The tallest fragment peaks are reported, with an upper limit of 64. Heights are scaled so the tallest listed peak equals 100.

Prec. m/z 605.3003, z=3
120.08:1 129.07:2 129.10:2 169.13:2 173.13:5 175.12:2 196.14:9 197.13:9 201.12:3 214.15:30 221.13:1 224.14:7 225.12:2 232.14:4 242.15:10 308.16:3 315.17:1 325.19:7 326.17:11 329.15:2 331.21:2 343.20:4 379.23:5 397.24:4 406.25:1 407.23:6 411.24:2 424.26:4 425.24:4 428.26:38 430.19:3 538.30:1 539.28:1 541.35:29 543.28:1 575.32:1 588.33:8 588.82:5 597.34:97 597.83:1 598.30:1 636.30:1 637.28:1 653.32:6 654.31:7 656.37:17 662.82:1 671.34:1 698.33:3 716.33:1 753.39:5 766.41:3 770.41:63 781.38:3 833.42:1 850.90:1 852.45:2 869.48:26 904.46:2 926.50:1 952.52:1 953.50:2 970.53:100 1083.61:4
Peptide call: LGTFAEYQASWKEQR
P(correct): 0.90
Lower-ranked matches: none
Modified residues: none | Formula: C82H120N22O25 | Matched intensity: 3% | Bond coverage: 7 of 14 | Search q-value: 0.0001 | Taxon: Homo sapiens | Order not fixed by the main ion series: G2-F4, Y7-Q8, S10-Q14
Explained peaks:
120.08 1 immonium F
129.07 2 unknown
129.10 2 unknown
169.13 2 unknown
173.13 5 unknown
175.12 2 y(1)
196.14 9 unknown
197.13 9 unknown
201.12 3 unknown
214.15 30 unknown
221.13 1 unknown
224.14 7 unknown
225.12 2 unknown
232.14 4 unknown
242.15 10 unknown
308.16 3 unknown
315.17 1 unknown
325.19 7 unknown
326.17 11 unknown
329.15 2 unknown
331.21 2 unknown
343.20 4 unknown
379.23 5 unknown
397.24 4 unknown
406.25 1 unknown
407.23 6 unknown
411.24 2 unknown
424.26 4 unknown
425.24 4 unknown
428.26 38 unknown
430.19 3 unknown
538.30 1 unknown
539.28 1 unknown
541.35 29 unknown
543.28 1 unknown
575.32 1 unknown
588.33 8 unknown
588.82 5 unknown
597.34 97 unknown
597.83 1 unknown
598.30 1 y(9)^2
636.30 1 unknown
637.28 1 unknown
653.32 6 unknown
654.31 7 y(10)-17^2
656.37 17 unknown
662.82 1 y(10)^2
671.34 1 unknown
698.33 3 y(11)^2
716.33 1 unknown
753.39 5 unknown
766.41 3 unknown
770.41 63 unknown
781.38 3 unknown
833.42 1 y(6)
850.90 1 y(14)^2
852.45 2 unknown
869.48 26 unknown
904.46 2 y(7)
926.50 1 unknown
952.52 1 unknown
953.50 2 unknown
970.53 100 unknown
1083.61 4 unknown

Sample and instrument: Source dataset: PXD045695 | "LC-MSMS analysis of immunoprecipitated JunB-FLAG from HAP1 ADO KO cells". The sample was obtained from Homo sapiens. Sample details: strain: HAP1; material: cells; genotype: ADO knockout, transfected with JUNB-FLAG plasmid; health: chronic myelogenous leukemia derived cell line; treatment: non-targeting control siRNA; dose: 25 nM siRNA; medium: IMDM; extract: JUNB-FLAG immunoprecipitation (Flag-Trap), Arg-C digest. Instrument and fragmentation method: Orbitrap Eclipse, HCD.